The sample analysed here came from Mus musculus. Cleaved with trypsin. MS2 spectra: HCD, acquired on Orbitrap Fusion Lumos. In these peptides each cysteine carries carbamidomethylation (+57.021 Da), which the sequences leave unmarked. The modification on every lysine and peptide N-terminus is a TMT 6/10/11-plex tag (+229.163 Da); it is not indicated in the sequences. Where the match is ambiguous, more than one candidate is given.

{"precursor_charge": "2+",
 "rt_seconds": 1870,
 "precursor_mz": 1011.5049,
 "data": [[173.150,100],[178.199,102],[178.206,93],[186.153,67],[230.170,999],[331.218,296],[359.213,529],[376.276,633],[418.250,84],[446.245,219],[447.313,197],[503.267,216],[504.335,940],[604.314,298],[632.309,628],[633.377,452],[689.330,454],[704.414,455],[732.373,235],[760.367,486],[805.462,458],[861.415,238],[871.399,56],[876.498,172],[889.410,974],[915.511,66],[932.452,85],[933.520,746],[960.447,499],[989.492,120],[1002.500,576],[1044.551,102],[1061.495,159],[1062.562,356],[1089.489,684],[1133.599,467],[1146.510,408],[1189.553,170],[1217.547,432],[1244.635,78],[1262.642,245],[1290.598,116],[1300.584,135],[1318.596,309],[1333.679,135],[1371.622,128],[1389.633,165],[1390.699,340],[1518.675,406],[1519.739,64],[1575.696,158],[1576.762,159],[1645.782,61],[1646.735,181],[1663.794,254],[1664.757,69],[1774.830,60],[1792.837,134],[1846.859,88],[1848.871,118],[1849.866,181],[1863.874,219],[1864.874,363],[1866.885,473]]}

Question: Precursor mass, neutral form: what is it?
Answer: 2020.995 Da; that is (m/z − 1.00728) times 2.

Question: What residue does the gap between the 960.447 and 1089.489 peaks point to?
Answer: With a residue mass of 129.043, glutamate (E) matches the gap of 129.042.

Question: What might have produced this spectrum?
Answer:
- ESGEGAEAEGATAEGAK, probability 99%

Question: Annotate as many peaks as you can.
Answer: 376.276 y(1); 447.313 y(2); 504.335 y(3); 633.377 y(4); 704.414 y(5); 805.462 y(6); 876.498 y(7); 933.520 y(8); 1062.562 y(9); 1133.599 y(10); 1262.642 y(11); 1333.679 y(12); 1390.699 y(13); 1519.739 y(14); 1576.762 y(15); 1663.794 y(16); 359.213 b(1); 446.245 b(2); 503.267 b(3); 632.309 b(4); 689.330 b(5); 760.367 b(6); 889.410 b(7); 960.447 b(8); 1089.489 b(9); 1146.510 b(10); 1217.547 b(11); 1318.596 b(12); 1389.633 b(13); 1518.675 b(14); 1575.696 b(15); 1646.735 b(16); 915.511 y(8)-H2O; 1044.551 y(9)-H2O; 1244.635 y(11)-H2O; 1645.782 y(16)-H2O; 871.399 b(7)-H2O; 1300.584 b(12)-H2O; 1371.622 b(13)-H2O; 331.218 a(1); 418.250 a(2); 604.314 a(4); 732.373 a(6); 861.415 a(7); 932.452 a(8); 1061.495 a(9); 1189.553 a(11); 1290.598 a(12); 1002.500 prec-H2O++; 230.170 whole tag